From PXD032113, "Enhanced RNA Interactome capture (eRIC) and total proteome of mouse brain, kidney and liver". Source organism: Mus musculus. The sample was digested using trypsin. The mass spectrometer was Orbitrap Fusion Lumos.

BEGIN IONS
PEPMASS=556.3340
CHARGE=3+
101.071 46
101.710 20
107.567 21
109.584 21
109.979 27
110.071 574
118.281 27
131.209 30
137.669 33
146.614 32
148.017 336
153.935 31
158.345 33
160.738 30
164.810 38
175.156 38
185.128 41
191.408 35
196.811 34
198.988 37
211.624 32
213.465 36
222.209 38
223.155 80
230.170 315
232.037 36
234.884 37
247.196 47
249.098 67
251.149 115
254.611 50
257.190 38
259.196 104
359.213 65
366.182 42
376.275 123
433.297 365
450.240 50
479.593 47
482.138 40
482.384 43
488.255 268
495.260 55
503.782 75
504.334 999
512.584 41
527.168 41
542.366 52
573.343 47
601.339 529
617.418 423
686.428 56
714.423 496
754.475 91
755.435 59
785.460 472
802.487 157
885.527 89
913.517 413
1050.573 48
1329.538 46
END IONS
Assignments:
376.275,y_1+ +K(tmt)
433.297,y_2+ +G
504.334,y_3+ +A
617.418,y_4+ +L
754.475,y_5+ +H
359.213,b_1+ +(tmt)-E
488.255,b_2+ +E
601.339,b_3+ +L
714.423,b_4+ +L
785.460,b_5+ +A
913.517,b_6+ +Q
1050.573,b_7+ +H
573.343,a_3+
686.428,a_4+
885.527,a_6+
185.128,int(LA)
223.155,int(HL-CO)
251.149,int(HL)
101.071,imm(Q)
110.071,imm(H)
230.170,whole tag
Interpretation: (tmt)-EELLAQHLAGK(tmt)
Confidence in the match: secure
Error: -1.1 ppm | Intensity explained: 73% | Bond coverage: 10 of 10 | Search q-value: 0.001 | Taxon: Mus musculus | Measured neutral mass: 1665.980 Da | Residues the ladder does not order: none